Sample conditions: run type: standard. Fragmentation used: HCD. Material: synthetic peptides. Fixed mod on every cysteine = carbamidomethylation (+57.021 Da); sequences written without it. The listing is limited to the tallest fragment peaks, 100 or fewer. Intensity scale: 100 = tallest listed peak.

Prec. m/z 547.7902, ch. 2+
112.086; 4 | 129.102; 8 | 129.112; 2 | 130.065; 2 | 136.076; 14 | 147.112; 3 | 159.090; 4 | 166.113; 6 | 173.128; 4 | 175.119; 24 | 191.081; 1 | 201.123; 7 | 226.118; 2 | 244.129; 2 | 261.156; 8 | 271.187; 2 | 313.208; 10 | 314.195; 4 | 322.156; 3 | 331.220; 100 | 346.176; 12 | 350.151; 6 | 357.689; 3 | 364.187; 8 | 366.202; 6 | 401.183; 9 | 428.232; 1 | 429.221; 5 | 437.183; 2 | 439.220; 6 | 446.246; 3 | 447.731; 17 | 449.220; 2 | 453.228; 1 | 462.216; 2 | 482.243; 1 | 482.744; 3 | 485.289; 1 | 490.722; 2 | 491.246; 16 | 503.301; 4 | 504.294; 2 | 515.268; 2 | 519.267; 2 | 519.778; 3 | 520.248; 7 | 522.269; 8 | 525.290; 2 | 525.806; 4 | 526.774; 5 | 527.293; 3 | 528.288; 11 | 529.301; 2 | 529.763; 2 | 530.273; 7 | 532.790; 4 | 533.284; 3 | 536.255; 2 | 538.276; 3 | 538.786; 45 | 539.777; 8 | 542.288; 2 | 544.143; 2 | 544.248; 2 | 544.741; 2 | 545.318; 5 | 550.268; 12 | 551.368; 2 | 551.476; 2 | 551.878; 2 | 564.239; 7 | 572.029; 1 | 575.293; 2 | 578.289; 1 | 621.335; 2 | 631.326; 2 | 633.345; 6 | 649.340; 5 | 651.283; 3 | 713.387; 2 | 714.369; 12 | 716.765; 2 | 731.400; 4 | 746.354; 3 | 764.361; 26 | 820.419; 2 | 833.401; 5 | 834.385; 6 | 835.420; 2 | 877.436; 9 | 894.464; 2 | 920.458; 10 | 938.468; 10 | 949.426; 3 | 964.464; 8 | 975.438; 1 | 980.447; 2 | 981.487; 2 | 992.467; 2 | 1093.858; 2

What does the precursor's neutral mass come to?
In daltons, 1093.566, from (m/z − 1.00728) × 2.

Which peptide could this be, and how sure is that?
LSYWVDRR
Confidence: near certain

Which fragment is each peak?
[(331.220, "y2"), (538.786, "precursor-H2O 2+"), (764.361, "b6"), (175.119, "y1"), (447.731, "y6 2+"), (491.246, "y7 2+"), (136.076, "imm. Y"), (550.268, "b4"), (714.369, "y5-NH3"), (346.176, "b3-H2O"), (528.288, "y4-NH3"), (313.208, "y2-H2O"), (920.458, "b7"), (401.183, "internal-WVD"), (877.436, "y6-NH3"), (964.464, "y7-NH3"), (364.187, "b3"), (522.269, "a4"), (201.123, "b2"), (439.220, "y6-NH3 2+"), (350.151, "internal-YW"), (366.202, "y5 2+"), (429.221, "y3-NH3"), (649.340, "b5"), (545.318, "y4"), (314.195, "y2-NH3"), (173.128, "a2"), (731.400, "y5"), (112.086, "imm. R-NH3"), (159.090, "imm. W"), (446.246, "y3"), (322.156, "internal-YW-CO"), (357.689, "y5-NH3 2+"), (482.744, "y7-NH3 2+"), (746.354, "b6-H2O"), (437.183, "internal-SYW"), (631.326, "b5-H2O"), (981.487, "y7"), (621.335, "a5"), (449.220, "internal-YWV"), (894.464, "y6"), (713.387, "y5-H2O"), (129.112, "imm. R"), (428.232, "y3-H2O"), (482.243, "y7-H2O 2+")]

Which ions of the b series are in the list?
b2, b3, b4, b5, b6 and b7.

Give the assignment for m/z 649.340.
Ion: b5. m/z: 649.340. Corresponds to the first 5 residues (LSYWV), charge 1+.

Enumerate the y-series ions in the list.
y1, y2, y3, y4, y5, y6 and y7.

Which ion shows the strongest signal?
The identity of the m/z 331.220 peak is y2: the last 2 residues (RR), charge 1+.